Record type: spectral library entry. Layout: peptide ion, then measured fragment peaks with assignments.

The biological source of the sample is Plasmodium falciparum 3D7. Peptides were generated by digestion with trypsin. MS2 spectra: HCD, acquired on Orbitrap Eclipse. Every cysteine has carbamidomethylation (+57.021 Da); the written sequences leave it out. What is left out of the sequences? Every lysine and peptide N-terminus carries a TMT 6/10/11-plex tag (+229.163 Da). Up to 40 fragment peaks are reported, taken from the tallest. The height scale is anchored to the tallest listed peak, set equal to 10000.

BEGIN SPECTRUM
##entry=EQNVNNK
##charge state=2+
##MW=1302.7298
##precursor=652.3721
MZ=110.071 int=919
MZ=112.050 int=594
MZ=136.062 int=754
MZ=152.056 int=953
MZ=173.149 int=745
MZ=176.160 int=1038
MZ=181.583 int=1365
MZ=186.153 int=551
MZ=188.159 int=740
MZ=230.170 int=10000 annotation=intact tag
MZ=247.196 int=559
MZ=273.212 int=640
MZ=317.202 int=2008
MZ=331.218 int=1083 annotation=a1
MZ=331.254 int=1028
MZ=335.213 int=1721
MZ=359.213 int=1727 annotation=b1
MZ=376.276 int=1931 annotation=y1
MZ=472.308 int=565 annotation=y2-H2O
MZ=487.272 int=962 annotation=b2
MZ=490.319 int=1130 annotation=y2
MZ=572.840 int=1000
MZ=594.345 int=1216
MZ=601.315 int=1858 annotation=b3
MZ=603.347 int=1261
MZ=604.362 int=1580 annotation=y3
MZ=643.859 int=778 annotation=precursor-NH3^2
MZ=672.389 int=839 annotation=a4
MZ=700.384 int=913 annotation=b4
MZ=703.431 int=706 annotation=y4
MZ=814.427 int=684 annotation=b5
MZ=875.498 int=633
MZ=929.453 int=792
MZ=945.531 int=620 annotation=y6
MZ=946.480 int=709
MZ=1074.575 int=574
MZ=1131.593 int=663
MZ=1145.611 int=797
MZ=1146.610 int=1157
MZ=1148.621 int=2019
END SPECTRUM
Probability correct: 0.99